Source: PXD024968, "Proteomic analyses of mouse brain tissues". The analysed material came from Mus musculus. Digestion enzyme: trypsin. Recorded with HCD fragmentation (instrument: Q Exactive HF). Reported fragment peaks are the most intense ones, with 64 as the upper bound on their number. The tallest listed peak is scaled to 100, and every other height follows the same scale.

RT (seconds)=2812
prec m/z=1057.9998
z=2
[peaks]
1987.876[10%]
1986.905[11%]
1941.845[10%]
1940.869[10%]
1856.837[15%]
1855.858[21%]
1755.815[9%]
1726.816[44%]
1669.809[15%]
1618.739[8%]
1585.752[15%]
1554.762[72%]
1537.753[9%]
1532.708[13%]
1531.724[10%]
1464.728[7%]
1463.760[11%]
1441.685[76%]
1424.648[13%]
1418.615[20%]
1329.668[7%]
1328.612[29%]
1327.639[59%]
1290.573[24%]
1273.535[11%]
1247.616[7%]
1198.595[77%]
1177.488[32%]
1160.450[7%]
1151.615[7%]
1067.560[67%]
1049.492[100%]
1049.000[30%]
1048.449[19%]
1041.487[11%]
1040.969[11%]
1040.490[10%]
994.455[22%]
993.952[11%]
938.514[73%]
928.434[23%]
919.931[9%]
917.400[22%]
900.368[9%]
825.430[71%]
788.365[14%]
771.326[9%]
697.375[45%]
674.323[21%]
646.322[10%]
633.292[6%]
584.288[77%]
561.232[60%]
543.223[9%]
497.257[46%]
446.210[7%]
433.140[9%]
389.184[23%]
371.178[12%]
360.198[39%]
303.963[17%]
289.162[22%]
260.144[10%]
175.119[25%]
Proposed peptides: {"KMEGDLNEMEIQLSHANR": "99%"}
Formula: C86H143N27O31S2 | Calculated mass: 2113.9885 Da | Error: -1.6 ppm | Explained intensity: 88% | Cleavages seen: 17 of 17 | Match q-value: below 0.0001 | Order not shown by the fragments: none
Ions assigned:
175.12,y1
260.14,b2
289.16,y2
360.20,y3
371.18,b3-H2O
389.18,b3
433.14,internal MEGD
446.21,b4
497.26,y4
543.22,b5-H2O
561.23,b5
584.29,y5
646.32,a6
674.32,b6
697.38,y6
771.33,b7-NH3
788.37,b7
825.43,y7
900.37,b8-NH3
917.40,b8
919.93,y16-NH3^2+
928.43,y16^2+
938.51,y8
993.95,y17^2+
994.46,y17^2+ M+1
1048.45,b9
1049.00,prec-H2O^2+
1049.49,prec-NH3^2+
1067.56,y9
1160.45,b10-NH3
1177.49,b10
1198.60,y10
1273.54,b11-NH3
1290.57,b11
1327.64,y11
1418.62,b12
1424.65,y12-NH3
1441.69,y12
1531.72,b13
1537.75,y13-NH3
1554.76,y13
1618.74,b14
1669.81,y14
1726.82,y15
1755.82,b15
1855.86,y16
1940.87,b17
1986.91,y17